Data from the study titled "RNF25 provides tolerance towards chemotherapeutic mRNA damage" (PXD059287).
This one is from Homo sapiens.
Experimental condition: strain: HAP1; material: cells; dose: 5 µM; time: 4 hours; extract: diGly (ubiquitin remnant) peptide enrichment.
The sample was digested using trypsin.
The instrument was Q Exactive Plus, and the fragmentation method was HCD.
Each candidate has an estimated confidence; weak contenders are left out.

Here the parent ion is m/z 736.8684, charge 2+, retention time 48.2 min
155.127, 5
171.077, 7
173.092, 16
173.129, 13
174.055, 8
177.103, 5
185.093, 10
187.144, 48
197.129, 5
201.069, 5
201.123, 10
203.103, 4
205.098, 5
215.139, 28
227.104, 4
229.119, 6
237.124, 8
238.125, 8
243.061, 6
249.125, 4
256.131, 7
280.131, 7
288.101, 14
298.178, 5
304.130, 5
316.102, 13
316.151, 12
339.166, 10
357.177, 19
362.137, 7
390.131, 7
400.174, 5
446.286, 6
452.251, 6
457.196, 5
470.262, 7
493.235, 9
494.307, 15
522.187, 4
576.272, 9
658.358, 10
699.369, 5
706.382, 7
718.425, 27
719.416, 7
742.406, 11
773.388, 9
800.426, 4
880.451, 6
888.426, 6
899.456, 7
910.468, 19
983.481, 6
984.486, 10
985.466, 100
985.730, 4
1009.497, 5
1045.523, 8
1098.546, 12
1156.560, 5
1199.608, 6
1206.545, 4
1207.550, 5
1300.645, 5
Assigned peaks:
173.092  b2
256.131  b3-H2O
357.177  b4-H2O
470.262  b5-H2O
493.235  y8(2+)
658.358  y5
773.388  y6
888.426  y7
985.466  y8
1098.546  y9
1199.608  y10
1300.645  y11
Candidate: TATTLPDDMITQR(+10.01) (99%)
Mass error: +0.4 ppm; Protein match: DnaJ homolog subfamily C member 1 (DNAJC1, Q96KC8); Protein positions: 402-414; Order not shown by the fragments: T1-A2, M9-R13